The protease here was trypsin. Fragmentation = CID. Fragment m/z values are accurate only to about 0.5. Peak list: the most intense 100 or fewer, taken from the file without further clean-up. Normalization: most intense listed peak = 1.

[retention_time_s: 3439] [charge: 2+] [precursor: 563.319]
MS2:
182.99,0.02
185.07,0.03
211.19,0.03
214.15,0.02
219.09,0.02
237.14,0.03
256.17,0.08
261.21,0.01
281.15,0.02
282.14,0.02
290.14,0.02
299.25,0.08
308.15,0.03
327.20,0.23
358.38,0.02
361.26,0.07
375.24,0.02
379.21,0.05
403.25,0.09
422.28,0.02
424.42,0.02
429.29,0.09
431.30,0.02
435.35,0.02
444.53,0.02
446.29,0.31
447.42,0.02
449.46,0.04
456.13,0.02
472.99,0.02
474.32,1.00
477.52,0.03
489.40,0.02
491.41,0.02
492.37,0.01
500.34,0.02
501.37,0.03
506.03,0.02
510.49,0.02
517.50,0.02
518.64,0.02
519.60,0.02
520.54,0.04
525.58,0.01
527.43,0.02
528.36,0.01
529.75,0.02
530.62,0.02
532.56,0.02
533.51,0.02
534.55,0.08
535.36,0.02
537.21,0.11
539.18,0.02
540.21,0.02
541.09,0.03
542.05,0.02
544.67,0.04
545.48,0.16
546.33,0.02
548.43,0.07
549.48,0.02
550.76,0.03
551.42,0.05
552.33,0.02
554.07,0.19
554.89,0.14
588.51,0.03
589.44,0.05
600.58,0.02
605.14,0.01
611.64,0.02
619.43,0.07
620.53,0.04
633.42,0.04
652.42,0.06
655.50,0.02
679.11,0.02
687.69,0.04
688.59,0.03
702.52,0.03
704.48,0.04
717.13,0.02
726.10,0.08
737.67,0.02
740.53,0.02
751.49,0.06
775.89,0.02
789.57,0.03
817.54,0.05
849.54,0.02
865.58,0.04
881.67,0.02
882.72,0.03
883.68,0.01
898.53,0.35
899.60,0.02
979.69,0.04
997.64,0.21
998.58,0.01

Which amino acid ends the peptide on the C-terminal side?
Lysine, K.

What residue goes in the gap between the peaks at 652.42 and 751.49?
Between the peaks lies a gap of 99.07, matching valine (V), for which the residue mass is 99.07.

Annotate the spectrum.
537.21 y4, 652.42 y5, 751.49 y6, 898.53 y7, 997.64 y8, 474.32 b4, 589.44 b5, 702.52 b6, 865.58 b7, 211.19 b2-NH3, 899.60 y7 isotope, 998.58 y8 isotope

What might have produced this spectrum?
KVFVDLYNK
Certainty: 99%

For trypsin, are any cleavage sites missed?
Uncut after K1; total 1.